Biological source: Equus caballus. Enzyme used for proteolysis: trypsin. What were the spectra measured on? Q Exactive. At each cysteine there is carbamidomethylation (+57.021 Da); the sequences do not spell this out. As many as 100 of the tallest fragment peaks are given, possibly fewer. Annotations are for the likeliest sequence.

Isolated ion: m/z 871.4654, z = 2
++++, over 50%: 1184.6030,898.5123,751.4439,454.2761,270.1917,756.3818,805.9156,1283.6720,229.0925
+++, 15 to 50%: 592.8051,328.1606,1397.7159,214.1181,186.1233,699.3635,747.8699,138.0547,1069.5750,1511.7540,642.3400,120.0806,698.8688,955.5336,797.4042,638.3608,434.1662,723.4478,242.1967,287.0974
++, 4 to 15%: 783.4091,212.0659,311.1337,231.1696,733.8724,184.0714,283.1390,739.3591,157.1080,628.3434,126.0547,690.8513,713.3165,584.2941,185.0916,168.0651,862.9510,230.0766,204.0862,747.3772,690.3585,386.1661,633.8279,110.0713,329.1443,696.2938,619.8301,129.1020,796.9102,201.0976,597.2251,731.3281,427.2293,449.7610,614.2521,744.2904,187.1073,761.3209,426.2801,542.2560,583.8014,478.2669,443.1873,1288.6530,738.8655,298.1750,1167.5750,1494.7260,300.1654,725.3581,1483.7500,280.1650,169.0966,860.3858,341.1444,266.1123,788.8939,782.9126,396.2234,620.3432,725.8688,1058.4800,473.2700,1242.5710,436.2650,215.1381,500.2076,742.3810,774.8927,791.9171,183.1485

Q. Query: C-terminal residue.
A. It is leucine or isoleucine (L/I).

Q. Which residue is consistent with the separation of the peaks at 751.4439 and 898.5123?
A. They sit 147.0684 apart, and that matches phenylalanine (F) (residue mass 147.0684).

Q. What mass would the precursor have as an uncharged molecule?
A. Computed: 1740.916 Da. Method: (m/z − 1.00728) × 2.

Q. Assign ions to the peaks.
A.
120.0806 imm(F)
185.0916 internal-PS
186.1233 internal-VN-CO
201.0976 internal-NN-CO
214.1181 internal-VN
229.0925 internal-NN
230.0766 internal-ND
231.1696 y2
242.1967 a2
270.1917 b2
280.1650 internal-LPS-H2O
287.0974 internal-GND
298.1750 internal-LPS
328.1606 internal-VNN
329.1443 internal-NDV
386.1661 internal-GNDV
426.2801 a4
427.2293 internal-VNNV
434.1662 internal-FGND
436.2650 b4-H2O
443.1873 internal-NDVN
449.7610 b8^2
454.2761 b4
478.2669 b9^2
583.8014 b11-H2O^2
584.2941 b11-NH3^2
592.8051 b11^2
633.8279 b12-NH3^2
638.3608 b6
642.3400 b12^2
690.3585 b13-H2O^2
690.8513 b13-NH3^2
699.3635 b13^2
723.4478 a7
747.3772 b14-H2O^2
747.8699 b14-NH3^2
751.4439 b7
756.3818 b14^2
796.9102 b15-H2O^2
797.4042 b15-NH3^2
805.9156 b15^2
862.9510 parent-NH3^2
898.5123 b8
955.5336 b9
1069.5750 b10
1167.5750 b11-NH3
1184.6030 b11
1283.6720 b12
1288.6530 y12
1397.7159 b13
1494.7260 b14-NH3
1511.7540 b14

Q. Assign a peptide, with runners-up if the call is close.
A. RLPSPSLFGNDVNNVL (confident)

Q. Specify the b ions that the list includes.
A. b2, b4, b6, b7, b8, b9, b10, b11, b12, b13, b14 and b15.

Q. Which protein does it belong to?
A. Maltase-glucoamylase (MGAM, A0A3Q2LDB5), residues 185 to 200.

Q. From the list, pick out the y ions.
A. y2 and y12.

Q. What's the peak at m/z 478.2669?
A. m/z 478.2669 corresponds to b9^2, i.e. the first 9 residues (RLPSPSLFG), charge 2+.